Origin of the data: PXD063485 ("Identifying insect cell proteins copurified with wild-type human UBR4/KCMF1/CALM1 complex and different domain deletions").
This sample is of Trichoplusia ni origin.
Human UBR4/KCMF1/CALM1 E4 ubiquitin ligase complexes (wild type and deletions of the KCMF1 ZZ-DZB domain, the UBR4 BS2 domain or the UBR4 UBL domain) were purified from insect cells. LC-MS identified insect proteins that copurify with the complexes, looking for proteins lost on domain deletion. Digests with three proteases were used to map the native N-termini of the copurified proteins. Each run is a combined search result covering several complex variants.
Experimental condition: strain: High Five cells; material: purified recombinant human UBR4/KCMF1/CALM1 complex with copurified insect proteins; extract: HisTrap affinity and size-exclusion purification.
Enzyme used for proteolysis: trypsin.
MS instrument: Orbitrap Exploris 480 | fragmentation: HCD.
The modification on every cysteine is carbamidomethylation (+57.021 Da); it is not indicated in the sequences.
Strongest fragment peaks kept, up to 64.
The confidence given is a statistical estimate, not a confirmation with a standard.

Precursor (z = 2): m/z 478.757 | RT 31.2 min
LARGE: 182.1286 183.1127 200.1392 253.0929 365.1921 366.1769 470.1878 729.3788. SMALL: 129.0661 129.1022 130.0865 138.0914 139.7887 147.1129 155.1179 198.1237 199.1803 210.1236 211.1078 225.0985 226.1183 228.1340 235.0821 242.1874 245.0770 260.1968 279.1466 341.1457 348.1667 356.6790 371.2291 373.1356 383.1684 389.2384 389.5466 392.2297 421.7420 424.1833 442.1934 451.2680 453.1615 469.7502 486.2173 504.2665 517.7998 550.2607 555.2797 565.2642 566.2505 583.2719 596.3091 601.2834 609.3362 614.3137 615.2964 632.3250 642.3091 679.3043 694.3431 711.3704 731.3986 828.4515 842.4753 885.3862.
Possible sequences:
1. QVPQDELK	secure, 99%
Chemical formula: C41H69N11O15
Share of listed intensity explained: 61%
Backbone bonds with an ion: 7 of 7
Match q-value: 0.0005
Organism: Trichoplusia ni
Assignments:
129.1022 y_1-H2O
130.0865 y_1-NH3
147.1129 y_1
198.1237 int. PQ-CO
200.1392 a_2
210.1236 b_2-H2O
211.1078 b_2-NH3
226.1183 int. PQ
228.1340 b_2
242.1874 y_2-H2O
245.0770 int. DE
260.1968 y_2
341.1457 int. PQD
356.6790 y_6-NH3++
365.1921 y_6++
371.2291 y_3-H2O
373.1356 int. QDE
389.2384 y_3
469.7502 precursor-H2O++
470.1878 int. PQDE
486.2173 int. QDEL
504.2665 y_4
550.2607 b_5-H2O
583.2719 int. PQDEL
614.3137 y_5-H2O
615.2964 y_5-NH3
632.3250 y_5
679.3043 b_6-H2O
711.3704 y_6-H2O
729.3788 y_6
828.4515 y_7